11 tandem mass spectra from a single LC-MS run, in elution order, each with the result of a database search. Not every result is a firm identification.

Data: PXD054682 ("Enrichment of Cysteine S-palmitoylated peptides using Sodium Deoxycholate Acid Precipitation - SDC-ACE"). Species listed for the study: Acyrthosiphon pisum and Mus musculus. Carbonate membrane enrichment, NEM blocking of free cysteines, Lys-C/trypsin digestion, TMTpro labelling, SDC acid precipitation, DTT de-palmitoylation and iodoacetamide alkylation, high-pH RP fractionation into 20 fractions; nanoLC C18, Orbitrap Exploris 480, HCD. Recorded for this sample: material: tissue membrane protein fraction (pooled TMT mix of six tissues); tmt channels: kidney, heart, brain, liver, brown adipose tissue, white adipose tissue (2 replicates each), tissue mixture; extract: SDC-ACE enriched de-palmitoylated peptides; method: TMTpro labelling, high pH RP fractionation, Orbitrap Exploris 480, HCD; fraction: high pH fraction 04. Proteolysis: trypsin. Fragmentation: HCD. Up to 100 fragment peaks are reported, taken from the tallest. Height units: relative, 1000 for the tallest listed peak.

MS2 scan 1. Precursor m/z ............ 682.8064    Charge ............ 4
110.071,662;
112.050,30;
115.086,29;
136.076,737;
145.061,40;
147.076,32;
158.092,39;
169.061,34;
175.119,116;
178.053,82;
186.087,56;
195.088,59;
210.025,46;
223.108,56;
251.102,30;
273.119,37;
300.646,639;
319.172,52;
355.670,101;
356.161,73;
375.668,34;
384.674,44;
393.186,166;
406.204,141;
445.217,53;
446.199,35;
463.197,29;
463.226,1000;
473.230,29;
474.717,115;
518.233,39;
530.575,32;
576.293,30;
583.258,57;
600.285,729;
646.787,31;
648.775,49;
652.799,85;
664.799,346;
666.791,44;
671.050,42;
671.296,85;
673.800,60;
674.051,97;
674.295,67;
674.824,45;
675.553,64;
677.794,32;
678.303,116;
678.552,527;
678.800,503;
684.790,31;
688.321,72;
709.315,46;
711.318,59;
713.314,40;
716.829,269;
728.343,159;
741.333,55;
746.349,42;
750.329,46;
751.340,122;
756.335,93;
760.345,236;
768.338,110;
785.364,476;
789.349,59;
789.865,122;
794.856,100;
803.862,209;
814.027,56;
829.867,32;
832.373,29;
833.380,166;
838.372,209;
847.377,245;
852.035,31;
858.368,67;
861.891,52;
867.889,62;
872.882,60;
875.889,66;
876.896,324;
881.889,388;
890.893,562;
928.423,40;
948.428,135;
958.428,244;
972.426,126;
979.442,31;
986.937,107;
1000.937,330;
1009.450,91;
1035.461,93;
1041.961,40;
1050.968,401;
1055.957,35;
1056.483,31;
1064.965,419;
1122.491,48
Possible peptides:
1. SGQSSRGERQGSSAGSSSSYGQHGSGSR: near certain, 99%
Modifications: none; Calculated mass: 2727.1941 Da; Share of listed intensity explained: 76%; Bond coverage: 19 of 27; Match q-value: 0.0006; Organism: Homo sapiens
Labelled peaks: H immonium = 110.071; Y immonium = 136.076; b2 = 145.061; y1-17 = 158.092; y1 = 175.119; internal GQ = 186.087; internal HG = 195.088; internal SY-28 = 223.108; internal SY = 251.102; b3 = 273.119; y6^2+ = 300.646; y3 = 319.172; y7-18^2+ = 355.670; y7-17^2+ = 356.161; y8-17^2+ = 384.674; y8^2+ = 393.186; y4 = 406.204; y5-18 = 445.217; y5-17 = 446.199; y5 = 463.226; b9^2+ = 473.230; y9^2+ = 474.717; y10^2+ = 518.233; y6-17 = 583.258; y6 = 600.285; y13^2+ = 648.775; b13^2+ = 652.799; p-18^4+ = 678.303; p-17^4+ = 678.552; p-17^4+ isotope = 678.800; b14^2+ = 688.321; y22^3+ = 709.315; y7-17 = 711.318; b15^2+ = 716.829; y7 = 728.343; b16-18^2+ = 751.340; b16^2+ = 760.345; y8-17 = 768.338; y8 = 785.364; b8 = 789.349; b17-18^2+ = 794.856; b17^2+ = 803.862; b18-18^2+ = 838.372; b18^2+ = 847.377; b27^3+ = 852.035; b19-18^2+ = 881.889; b19^2+ = 890.893; b9-17 = 928.423; y9 = 948.428; b20^2+ = 972.426; b21^2+ = 1000.937; y10 = 1035.461; b22-18^2+ = 1055.957; b10-17 = 1056.483; b22^2+ = 1064.965; y11 = 1122.491

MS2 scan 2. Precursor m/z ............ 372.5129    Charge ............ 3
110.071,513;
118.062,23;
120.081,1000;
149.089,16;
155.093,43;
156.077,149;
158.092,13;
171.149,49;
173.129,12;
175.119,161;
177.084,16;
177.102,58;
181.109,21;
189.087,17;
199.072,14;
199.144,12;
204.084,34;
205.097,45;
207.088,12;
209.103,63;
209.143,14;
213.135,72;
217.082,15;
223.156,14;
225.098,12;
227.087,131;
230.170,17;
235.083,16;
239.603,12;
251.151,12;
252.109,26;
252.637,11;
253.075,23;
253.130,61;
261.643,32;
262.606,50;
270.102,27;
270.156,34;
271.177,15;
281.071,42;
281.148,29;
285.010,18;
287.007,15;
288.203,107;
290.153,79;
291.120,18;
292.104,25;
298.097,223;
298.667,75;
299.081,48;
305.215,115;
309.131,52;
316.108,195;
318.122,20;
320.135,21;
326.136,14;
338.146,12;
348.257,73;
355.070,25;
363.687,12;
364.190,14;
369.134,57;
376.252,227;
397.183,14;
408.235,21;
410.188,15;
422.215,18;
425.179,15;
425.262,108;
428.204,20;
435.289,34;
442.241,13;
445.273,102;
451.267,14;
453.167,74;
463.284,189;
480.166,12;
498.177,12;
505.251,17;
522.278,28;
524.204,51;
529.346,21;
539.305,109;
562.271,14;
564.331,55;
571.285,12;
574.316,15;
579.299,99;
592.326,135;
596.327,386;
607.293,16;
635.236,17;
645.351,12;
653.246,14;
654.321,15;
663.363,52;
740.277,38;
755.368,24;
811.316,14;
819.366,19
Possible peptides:
1. [+304.2071]-ASEAHC[+57.0215]H: near certain, 99%
Modifications: a TMTpro tag on the N-terminus and carbamidomethylation on C6; Calculated mass: 1114.5150 Da; Share of listed intensity explained: 42%; Bond coverage: 6 of 6; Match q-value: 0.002; Termini: one end was not made by the enzyme
Labelled peaks: H immonium = 110.071; y1 = 156.077; y3^2+ = 227.087; y4^2+ = 262.606; y2-18 = 298.097; intact tag = 305.215; y2 = 316.108; y5-18^2+ = 318.122; internal EAH-18 = 320.135; internal EAH = 338.146; a1 = 348.257; internal AHC[+57.0215] = 369.134; b1 = 376.252; internal SEAH = 425.179; a2 = 435.289; b2-18 = 445.273; y3 = 453.167; b2 = 463.284; internal EAHC[+57.0215] = 498.177; y4 = 524.204; a3 = 564.331; b3-18 = 574.316; b3 = 592.326; y5-18 = 635.236; b4-18 = 645.351; y5 = 653.246; b4 = 663.363; y6 = 740.277

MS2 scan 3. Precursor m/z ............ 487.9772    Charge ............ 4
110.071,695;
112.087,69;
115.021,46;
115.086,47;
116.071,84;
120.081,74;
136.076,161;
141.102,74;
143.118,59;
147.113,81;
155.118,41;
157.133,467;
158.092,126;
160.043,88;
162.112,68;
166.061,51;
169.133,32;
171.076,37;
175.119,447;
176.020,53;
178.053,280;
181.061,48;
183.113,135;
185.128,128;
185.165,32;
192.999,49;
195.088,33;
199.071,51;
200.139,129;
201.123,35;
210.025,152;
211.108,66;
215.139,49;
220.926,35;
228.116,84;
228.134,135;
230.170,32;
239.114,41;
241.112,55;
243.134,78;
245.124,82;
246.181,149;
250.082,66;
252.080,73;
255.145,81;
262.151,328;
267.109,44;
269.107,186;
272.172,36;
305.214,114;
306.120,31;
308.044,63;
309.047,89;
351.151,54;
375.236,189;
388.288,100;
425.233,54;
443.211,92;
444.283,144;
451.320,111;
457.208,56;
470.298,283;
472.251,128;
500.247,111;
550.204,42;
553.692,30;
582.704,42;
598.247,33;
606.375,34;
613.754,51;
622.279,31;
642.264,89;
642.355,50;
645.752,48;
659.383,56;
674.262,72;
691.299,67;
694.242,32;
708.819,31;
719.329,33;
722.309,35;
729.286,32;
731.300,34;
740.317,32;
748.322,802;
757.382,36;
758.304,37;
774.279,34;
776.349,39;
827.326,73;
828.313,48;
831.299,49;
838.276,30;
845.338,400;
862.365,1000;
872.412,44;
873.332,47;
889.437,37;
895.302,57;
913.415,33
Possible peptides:
1. AIMHHEGHM[+15.9949]DDGLNLSR: near certain, 99%
Modifications: oxidation on M9; Calculated mass: 1947.8680 Da; Share of listed intensity explained: 30%; Bond coverage: 10 of 16; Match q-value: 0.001; Organism: Mus musculus
Labelled peaks: H immonium = 110.071; R-17 immonium = 112.087; a2 = 157.133; y1-17 = 158.092; y1 = 175.119; b2 = 185.128; y2-17 = 245.124; y2 = 262.151; y3 = 375.236; b8^2+ = 457.208; y4-17 = 472.251; y6-17 = 642.355; b11^2+ = 645.752; y6 = 659.383; b12^2+ = 674.262; b6 = 719.329; y13-17^2+ = 740.317; y7-17 = 757.382; b7 = 776.349; y8-17 = 872.412; y8 = 889.437; b8 = 913.415

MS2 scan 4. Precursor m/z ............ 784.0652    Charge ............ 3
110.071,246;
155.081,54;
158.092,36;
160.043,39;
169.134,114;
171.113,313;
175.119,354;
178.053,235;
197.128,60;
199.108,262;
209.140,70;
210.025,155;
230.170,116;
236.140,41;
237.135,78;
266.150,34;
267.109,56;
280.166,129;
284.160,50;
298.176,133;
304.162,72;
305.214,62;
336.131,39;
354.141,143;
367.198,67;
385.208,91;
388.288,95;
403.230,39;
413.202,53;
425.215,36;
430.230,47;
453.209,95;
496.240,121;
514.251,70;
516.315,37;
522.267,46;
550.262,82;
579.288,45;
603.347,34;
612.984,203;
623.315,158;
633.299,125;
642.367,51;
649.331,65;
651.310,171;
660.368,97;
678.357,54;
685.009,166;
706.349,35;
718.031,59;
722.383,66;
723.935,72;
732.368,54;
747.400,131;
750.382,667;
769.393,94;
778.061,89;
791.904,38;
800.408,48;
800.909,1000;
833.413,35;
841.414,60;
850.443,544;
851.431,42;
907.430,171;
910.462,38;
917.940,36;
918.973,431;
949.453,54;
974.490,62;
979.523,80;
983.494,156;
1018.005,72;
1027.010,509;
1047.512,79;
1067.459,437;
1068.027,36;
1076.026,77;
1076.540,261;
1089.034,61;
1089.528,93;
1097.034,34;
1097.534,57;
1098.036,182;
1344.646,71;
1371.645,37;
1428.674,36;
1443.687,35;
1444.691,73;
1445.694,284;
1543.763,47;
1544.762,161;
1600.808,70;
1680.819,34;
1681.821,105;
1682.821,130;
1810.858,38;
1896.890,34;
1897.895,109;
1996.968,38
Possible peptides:
1. TPVSEHVTK[+304.2071]C[+57.0215]C[+57.0215]SGSLVER: near certain, 99%
Modifications: a TMTpro tag on K9, carbamidomethylation on C10 and carbamidomethylation on C11; Calculated mass: 2349.1742 Da; Share of listed intensity explained: 72%; Bond coverage: 16 of 17; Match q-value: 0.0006; Organism: Mus musculus
Labelled peaks: H immonium = 110.071; y1-17 = 158.092; internal PV-28 = 169.134; a2 = 171.113; y1 = 175.119; internal PV = 197.128; b2 = 199.108; internal HV-28 = 209.140; internal HV = 237.135; internal PVS-18 = 266.150; internal EH = 267.109; b3-18 = 280.166; internal PVS = 284.160; b3 = 298.176; y2 = 304.162; intact tag = 305.214; internal SEH-18 = 336.131; internal SEH = 354.141; b4-18 = 367.198; b4 = 385.208; y3 = 403.230; internal PVSE = 413.202; internal VSEH = 453.209; b5-18 = 496.240; b5 = 514.251; y4 = 516.315; internal PVSEH = 550.262; y5 = 603.347; a6 = 623.315; b6-18 = 633.299; b9^2+ = 642.367; internal PVSEHV = 649.331; b6 = 651.310; y6 = 660.368; y15^3+ = 685.009; y16^3+ = 718.031; b10^2+ = 722.383; b7-18 = 732.368; y7 = 747.400; b7 = 750.382; p-18^3+ = 778.061; y11-18^2+ = 791.904; y11^2+ = 800.909; b8-18 = 833.413; y12^2+ = 850.443; b8 = 851.431; y8 = 907.430; y13-17^2+ = 910.462; b14^2+ = 917.940; y13^2+ = 918.973; b15^2+ = 974.490; y14^2+ = 983.494; y15-18^2+ = 1018.005; y15^2+ = 1027.010; y9 = 1067.459; y16-17^2+ = 1068.027; y16^2+ = 1076.540; y11 = 1600.808

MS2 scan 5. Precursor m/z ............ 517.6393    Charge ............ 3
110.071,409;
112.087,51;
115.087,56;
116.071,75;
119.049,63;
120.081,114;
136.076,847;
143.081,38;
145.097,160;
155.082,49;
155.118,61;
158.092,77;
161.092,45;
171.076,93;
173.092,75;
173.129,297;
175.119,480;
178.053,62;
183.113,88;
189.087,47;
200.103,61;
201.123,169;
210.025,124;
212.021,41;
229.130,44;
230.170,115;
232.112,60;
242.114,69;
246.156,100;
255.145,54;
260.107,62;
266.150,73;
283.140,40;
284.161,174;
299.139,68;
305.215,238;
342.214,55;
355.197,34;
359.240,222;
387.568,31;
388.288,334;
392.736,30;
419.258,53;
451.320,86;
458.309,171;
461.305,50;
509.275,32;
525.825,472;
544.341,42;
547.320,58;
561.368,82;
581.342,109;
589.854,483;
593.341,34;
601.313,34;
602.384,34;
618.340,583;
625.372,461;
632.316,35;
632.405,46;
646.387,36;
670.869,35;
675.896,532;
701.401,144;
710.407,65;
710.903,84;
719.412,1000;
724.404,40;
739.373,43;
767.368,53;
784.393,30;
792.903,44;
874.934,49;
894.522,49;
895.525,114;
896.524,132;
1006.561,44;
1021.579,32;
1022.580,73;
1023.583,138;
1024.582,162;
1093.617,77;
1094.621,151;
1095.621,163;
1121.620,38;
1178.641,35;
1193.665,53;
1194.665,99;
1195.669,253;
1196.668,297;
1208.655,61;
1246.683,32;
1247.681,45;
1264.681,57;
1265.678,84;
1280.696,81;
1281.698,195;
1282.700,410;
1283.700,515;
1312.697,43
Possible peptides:
1. ISTAQK[+304.2071]C[+57.0215]VLAR: near certain, 99%
Modifications: a TMTpro tag on K6 and carbamidomethylation on C7; Calculated mass: 1549.8935 Da; Share of listed intensity explained: 49%; Bond coverage: 10 of 10; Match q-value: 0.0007; Organism: Mus musculus
Labelled peaks: R-17 immonium = 112.087; internal TA-28 = 145.097; internal TA-18 = 155.082; y1-17 = 158.092; internal ST-28 = 161.092; internal ST-18 = 171.076; internal TA = 173.092; a2 = 173.129; y1 = 175.119; b2-18 = 183.113; internal ST = 189.087; internal AQ = 200.103; b2 = 201.123; y2-17 = 229.130; internal C[+57.0215]V-28 = 232.112; y2 = 246.156; internal C[+57.0215]V = 260.107; b3-18 = 284.161; intact tag = 305.215; y3-17 = 342.214; b4-18 = 355.197; y3 = 359.240; y4 = 458.309; y6^2+ = 525.825; internal QK[+304.2071] = 561.368; y7-17^2+ = 581.342; y7^2+ = 589.854; internal K[+304.2071]C[+57.0215] = 593.341; y5-17 = 601.313; y5 = 618.340; y8^2+ = 625.372; internal AQK[+304.2071] = 632.405; y9^2+ = 675.896; y10-18^2+ = 710.407; y10-17^2+ = 710.903; y10^2+ = 719.412

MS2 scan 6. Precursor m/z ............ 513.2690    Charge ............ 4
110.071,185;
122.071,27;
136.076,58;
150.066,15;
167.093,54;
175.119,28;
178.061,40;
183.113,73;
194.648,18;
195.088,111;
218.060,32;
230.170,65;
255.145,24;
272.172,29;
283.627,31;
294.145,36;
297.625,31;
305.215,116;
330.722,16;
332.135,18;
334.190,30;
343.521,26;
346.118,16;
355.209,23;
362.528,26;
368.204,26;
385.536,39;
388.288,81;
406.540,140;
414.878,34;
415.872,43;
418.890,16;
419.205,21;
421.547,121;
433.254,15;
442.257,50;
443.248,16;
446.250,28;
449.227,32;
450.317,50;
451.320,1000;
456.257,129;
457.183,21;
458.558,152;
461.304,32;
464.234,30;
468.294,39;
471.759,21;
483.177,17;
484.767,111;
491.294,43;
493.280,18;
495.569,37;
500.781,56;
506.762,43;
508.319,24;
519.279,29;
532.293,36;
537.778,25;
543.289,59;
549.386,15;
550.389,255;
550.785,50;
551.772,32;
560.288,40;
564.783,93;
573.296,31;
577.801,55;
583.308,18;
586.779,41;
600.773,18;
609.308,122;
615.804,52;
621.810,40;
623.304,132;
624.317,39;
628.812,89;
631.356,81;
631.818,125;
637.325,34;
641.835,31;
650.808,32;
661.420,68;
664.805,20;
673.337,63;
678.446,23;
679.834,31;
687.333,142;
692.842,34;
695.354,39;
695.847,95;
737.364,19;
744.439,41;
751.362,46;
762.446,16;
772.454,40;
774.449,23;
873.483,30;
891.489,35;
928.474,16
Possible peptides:
1. GHFDHSK[+304.2071]ELYIM[+15.9949]PR: very likely, 90%
Modifications: a TMTpro tag on K7 and oxidation on M12; Calculated mass: 2049.0427 Da; Share of listed intensity explained: 18%; Bond coverage: 9 of 13; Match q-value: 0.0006; Organism: Mus musculus
Labelled peaks: H immonium = 110.071; Y immonium = 136.076; a2 = 167.093; y1 = 175.119; b2 = 195.088; y2-17 = 255.145; y2 = 272.172; b5^2+ = 297.625; intact tag = 305.215; b6-18^2+ = 332.135; y3-64 = 355.209; b8^3+ = 414.878; y3 = 419.205; b4 = 457.183; y4-64 = 468.294; y4 = 532.293; b8^2+ = 621.810; y5-64 = 631.356; y5 = 695.354; y6-64 = 744.439; y7-64 = 873.483

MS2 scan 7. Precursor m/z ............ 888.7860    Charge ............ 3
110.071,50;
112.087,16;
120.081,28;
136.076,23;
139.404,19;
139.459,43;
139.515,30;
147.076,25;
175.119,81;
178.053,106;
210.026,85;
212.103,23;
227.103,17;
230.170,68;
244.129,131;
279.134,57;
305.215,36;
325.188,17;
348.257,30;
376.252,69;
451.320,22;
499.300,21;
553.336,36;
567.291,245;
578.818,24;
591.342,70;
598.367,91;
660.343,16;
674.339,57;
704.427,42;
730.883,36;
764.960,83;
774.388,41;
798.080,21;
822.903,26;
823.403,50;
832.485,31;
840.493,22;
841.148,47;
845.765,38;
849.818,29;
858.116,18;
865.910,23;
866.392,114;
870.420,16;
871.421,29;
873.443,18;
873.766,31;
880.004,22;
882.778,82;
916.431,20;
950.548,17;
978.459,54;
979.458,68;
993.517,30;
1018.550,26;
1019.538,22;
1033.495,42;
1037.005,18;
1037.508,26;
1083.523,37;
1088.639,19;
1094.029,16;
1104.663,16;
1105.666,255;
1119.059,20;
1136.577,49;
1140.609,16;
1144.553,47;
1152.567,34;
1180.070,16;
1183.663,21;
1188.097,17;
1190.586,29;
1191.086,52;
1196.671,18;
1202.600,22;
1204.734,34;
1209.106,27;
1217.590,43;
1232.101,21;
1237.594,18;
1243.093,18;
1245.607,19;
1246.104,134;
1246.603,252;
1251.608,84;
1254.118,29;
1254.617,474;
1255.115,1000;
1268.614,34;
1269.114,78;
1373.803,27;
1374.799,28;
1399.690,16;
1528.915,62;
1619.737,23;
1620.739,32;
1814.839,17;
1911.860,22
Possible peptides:
1. [+304.2071]-ATNLQGEAQC[+57.0215]EC[+57.0215]RLEVRVPQ via the M+2 peak: toss-up, 60%
2. [+304.2071]-ATNLQGEAQ[+0.9840]C[+57.0215]EC[+57.0215]RLEVRVPQ via the M+1 peak: long shot, 30%
The extra dalton could be deamidation or an isotope peak.
Organism: Mus musculus
Labelled peaks, taking the likeliest candidate: R-17 immonium = 112.087; y1 = 147.076; y2-17 = 227.103; y2 = 244.129; intact tag = 305.215; y3-18 = 325.188; a1 = 348.257; b1 = 376.252; y4 = 499.300; y9^2+ = 578.818; b3 = 591.342; y5 = 598.367; b4 = 704.427; y13^2+ = 822.903; y13^2+ isotope = 823.403; b5 = 832.485; y7 = 840.493; b7 = 1018.550

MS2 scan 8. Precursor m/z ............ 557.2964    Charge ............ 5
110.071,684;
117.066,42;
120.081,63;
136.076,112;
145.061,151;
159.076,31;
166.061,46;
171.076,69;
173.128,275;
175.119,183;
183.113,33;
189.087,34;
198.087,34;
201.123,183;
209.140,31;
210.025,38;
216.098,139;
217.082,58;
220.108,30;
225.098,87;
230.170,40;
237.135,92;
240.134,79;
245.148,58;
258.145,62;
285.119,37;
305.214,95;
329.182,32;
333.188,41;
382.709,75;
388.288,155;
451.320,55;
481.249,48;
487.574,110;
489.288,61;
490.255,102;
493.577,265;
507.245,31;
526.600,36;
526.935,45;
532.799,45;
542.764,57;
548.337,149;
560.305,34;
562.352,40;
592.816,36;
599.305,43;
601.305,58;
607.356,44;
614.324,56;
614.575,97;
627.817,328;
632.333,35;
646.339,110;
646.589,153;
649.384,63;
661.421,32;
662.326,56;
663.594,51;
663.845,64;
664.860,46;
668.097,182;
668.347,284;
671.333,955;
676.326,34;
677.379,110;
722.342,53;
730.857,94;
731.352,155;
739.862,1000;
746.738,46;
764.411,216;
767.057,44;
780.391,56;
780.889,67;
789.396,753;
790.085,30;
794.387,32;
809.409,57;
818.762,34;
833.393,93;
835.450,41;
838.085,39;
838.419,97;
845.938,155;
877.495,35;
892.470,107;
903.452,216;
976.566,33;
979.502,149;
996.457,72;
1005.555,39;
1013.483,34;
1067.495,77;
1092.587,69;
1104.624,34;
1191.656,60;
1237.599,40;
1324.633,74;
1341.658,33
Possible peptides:
1. ISGASEK[+304.2071]DIVHSGLAYTMERSAR: near certain, 99%
Modifications: a TMTpro tag on K7; Calculated mass: 2781.4404 Da; Share of listed intensity explained: 73%; Bond coverage: 16 of 22; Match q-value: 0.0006; Organism: Mus musculus
Labelled peaks: H immonium = 110.071; internal SG-28 = 117.066; Y immonium = 136.076; internal SG = 145.061; internal AS = 159.076; a2 = 173.128; y1 = 175.119; b2-18 = 183.113; internal SE-28 = 189.087; internal SGA-18 = 198.087; b2 = 201.123; internal VH-28 = 209.140; internal SGA = 216.098; internal SE = 217.082; internal HS = 225.098; internal VH = 237.135; b3-18 = 240.134; y4^2+ = 245.148; b3 = 258.145; intact tag = 305.214; b4 = 329.182; y3 = 333.188; y4 = 489.288; y13^3+ = 493.577; y8^2+ = 507.245; y14^3+ = 526.600; y14^3+ isotope = 526.935; y9^2+ = 542.764; internal K[+304.2071]D = 548.337; internal EK[+304.2071] = 562.352; y10^2+ = 599.305; y5-17 = 601.305; y11^2+ = 627.817; internal SEK[+304.2071] = 649.384; internal K[+304.2071]DI = 661.421; y12-18^2+ = 662.326; y12^2+ = 671.333; internal EK[+304.2071]D = 677.379; y13-18^2+ = 730.857; y13-18^2+ isotope = 731.352; y13^2+ = 739.862; y17^3+ = 746.738; internal SEK[+304.2071]D = 764.411; y14-18^2+ = 780.391; y14-17^2+ = 780.889; y14^2+ = 789.396; y19^3+ = 818.762; y7-17 = 833.393; y15^2+ = 845.938; y16^2+ = 903.452; y8-17 = 996.457; y8 = 1013.483; y9-17 = 1067.495; b8 = 1092.587; y11-17 = 1237.599; y12-17 = 1324.633; y12 = 1341.658

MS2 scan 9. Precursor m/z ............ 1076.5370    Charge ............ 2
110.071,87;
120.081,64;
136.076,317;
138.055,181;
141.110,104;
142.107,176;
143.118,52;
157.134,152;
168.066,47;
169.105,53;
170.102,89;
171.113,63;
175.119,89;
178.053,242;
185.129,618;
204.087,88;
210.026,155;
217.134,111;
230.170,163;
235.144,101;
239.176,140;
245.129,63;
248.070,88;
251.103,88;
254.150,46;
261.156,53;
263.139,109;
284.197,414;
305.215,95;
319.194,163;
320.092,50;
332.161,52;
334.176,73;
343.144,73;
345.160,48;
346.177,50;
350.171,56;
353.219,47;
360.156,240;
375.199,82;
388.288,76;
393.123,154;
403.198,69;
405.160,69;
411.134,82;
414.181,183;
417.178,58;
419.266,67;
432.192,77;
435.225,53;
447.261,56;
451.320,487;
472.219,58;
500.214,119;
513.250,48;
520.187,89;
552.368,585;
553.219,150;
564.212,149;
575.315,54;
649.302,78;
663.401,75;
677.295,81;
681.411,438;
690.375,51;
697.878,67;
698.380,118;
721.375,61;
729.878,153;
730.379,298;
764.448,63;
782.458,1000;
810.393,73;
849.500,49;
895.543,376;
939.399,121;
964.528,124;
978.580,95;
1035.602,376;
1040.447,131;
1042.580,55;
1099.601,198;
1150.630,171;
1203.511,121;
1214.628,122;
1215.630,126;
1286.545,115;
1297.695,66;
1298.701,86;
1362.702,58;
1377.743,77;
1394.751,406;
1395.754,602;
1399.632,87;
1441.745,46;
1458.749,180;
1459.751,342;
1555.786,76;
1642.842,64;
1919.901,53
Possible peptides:
1. IAVYSC[+57.0215]PFDGM[+15.9949]ITETK[+304.2071]: near certain, 99%
Modifications: carbamidomethylation on C6, oxidation on M11 and a TMTpro tag on K16; Calculated mass: 2151.0553 Da; Share of listed intensity explained: 60%; Bond coverage: 12 of 15; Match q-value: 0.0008
Labelled peaks: F immonium = 120.081; Y immonium = 136.076; a2 = 157.134; b2 = 185.129; b3 = 284.197; intact tag = 305.215; internal DGM[+15.9949] = 320.092; internal VYS-18 = 332.161; internal AVY = 334.176; internal VYS = 350.171; internal PFD = 360.156; internal YSC[+57.0215]-18 = 393.123; internal C[+57.0215]PF = 405.160; internal YSC[+57.0215] = 411.134; internal PFDG = 417.178; a4 = 419.266; b4 = 447.261; y1 = 451.320; internal C[+57.0215]PFD = 520.187; y2 = 552.368; internal PFDGM[+15.9949] = 564.212; y3-18 = 663.401; internal PFDGM[+15.9949]I = 677.295; y3 = 681.411; y10-64^2+ = 697.878; y10^2+ = 729.878; y4-18 = 764.448; y4 = 782.458; y5 = 895.543; y6-64 = 978.580; y7-64 = 1035.602; y6 = 1042.580; y7 = 1099.601; y8-64 = 1150.630; y8 = 1214.628; y8 isotope = 1215.630; y9-64 = 1297.695; y9-64 isotope = 1298.701; y10-64 = 1394.751; y10-64 isotope = 1395.754; y10 = 1458.749

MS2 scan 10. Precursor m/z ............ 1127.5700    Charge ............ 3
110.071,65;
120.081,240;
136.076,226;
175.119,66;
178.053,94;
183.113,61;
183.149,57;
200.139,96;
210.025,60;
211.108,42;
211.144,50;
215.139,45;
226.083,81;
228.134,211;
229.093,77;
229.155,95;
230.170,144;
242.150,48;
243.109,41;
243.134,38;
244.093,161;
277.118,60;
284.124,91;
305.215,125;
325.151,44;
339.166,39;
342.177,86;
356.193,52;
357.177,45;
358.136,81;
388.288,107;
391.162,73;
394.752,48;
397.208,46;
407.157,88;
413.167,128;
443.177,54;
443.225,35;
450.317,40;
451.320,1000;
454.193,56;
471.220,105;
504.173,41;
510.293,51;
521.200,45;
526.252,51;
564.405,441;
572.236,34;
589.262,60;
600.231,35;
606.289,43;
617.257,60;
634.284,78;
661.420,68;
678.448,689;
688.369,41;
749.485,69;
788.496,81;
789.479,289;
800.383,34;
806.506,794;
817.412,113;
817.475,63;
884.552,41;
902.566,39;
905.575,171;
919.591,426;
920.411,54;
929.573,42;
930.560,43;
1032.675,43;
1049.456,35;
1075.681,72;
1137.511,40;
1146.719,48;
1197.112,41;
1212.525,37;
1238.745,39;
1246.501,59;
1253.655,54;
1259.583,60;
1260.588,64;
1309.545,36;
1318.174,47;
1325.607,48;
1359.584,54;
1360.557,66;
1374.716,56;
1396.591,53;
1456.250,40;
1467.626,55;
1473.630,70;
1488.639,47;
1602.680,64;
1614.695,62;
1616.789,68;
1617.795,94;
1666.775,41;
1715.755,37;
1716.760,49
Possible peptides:
1. LNNEYLELNYREDEYFENIIQNLK[+304.2071]: near certain, 99%
Modifications: a TMTpro tag on K24; Calculated mass: 3379.6897 Da; Share of listed intensity explained: 64%; Bond coverage: 12 of 23; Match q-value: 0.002; Organism: Mus musculus
Labelled peaks: F immonium = 120.081; Y immonium = 136.076; a2 = 200.139; b2-17 = 211.108; internal LE-28 = 215.139; internal NE-18 = 226.083; b2 = 228.134; internal NN = 229.093; internal IQ = 242.150; internal QN = 243.109; internal LE = 243.134; internal NE = 244.093; internal FE = 277.118; intact tag = 305.215; b3-17 = 325.151; internal ELN-18 = 339.166; b3 = 342.177; internal IQN = 356.193; internal ELN = 357.177; internal NNE = 358.136; internal FEN = 391.162; internal NEY = 407.157; a4 = 443.225; y1 = 451.320; b4-17 = 454.193; b4 = 471.220; internal NNEY = 521.200; y2 = 564.405; a5 = 606.289; b5-17 = 617.257; b5 = 634.284; y3-17 = 661.420; y3 = 678.448; y4-18 = 788.496; y4-17 = 789.479; y4 = 806.506; y5-17 = 902.566; y5 = 919.591; y6 = 1032.675; y7 = 1146.719; b13 = 1666.775

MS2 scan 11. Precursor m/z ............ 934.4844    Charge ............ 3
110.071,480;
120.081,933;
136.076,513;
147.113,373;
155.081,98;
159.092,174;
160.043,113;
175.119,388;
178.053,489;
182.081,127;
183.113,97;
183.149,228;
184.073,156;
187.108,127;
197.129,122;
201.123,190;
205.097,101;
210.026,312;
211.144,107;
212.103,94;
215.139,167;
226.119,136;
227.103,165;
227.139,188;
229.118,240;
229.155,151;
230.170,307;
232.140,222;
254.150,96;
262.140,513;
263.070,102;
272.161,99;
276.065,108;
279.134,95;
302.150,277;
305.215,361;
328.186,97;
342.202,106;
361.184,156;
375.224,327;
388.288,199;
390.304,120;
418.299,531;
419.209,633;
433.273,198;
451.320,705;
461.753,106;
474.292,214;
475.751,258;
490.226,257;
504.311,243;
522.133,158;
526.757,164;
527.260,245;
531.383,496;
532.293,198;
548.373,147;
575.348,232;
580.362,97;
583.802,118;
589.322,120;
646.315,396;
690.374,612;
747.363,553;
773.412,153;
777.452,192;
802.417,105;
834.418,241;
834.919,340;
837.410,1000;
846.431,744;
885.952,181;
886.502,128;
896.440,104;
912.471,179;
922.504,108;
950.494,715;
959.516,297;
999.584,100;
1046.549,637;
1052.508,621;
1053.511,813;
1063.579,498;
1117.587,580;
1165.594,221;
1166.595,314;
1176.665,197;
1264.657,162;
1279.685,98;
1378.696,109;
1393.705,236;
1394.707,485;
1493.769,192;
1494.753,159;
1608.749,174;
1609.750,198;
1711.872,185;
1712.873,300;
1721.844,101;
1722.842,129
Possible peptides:
1. [+304.2071]-QTADMILLDDNFASIVTGVEEGR via the M+3 peak: near certain, 99%
Modifications: a TMTpro tag on the N-terminus; Calculated mass: 2797.4129 Da; Share of listed intensity explained: 25%; Bond coverage: 15 of 22; Organism: Acyrthosiphon pisum
Labelled peaks: F immonium = 120.081; y1 = 175.119; y2 = 232.140; internal ASI-18 = 254.150; internal ASI = 272.161; intact tag = 305.215; internal LLD = 342.202; y3 = 361.184; b1 = 433.273; y4 = 490.226; y6 = 646.315; y7 = 747.363; y8 = 846.431; y9 = 959.516; y10 = 1046.549; y11 = 1117.587; y12 = 1264.657; y13 = 1378.696; y15 = 1608.749; y15 isotope = 1609.750; y16 = 1721.844; y16 isotope = 1722.842